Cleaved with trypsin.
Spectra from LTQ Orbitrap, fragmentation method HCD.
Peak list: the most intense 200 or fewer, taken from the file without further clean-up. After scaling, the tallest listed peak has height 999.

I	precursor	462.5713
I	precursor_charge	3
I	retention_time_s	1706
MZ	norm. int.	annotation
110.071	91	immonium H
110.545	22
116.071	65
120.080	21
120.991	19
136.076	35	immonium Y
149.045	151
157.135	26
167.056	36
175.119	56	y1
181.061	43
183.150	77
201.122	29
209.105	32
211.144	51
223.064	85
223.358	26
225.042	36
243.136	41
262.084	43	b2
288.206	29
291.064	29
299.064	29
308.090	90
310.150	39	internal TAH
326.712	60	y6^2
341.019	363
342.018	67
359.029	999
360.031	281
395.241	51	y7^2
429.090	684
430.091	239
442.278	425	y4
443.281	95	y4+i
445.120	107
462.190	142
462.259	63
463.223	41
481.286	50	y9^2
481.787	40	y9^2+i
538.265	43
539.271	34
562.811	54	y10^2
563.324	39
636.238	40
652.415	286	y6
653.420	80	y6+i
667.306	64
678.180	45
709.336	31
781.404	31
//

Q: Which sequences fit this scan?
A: NM(+15.99)YTAHPLPIGR 99%

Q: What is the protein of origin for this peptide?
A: Protein argonaute-4 (AGO4, Q9HCK5), residues 89 to 100.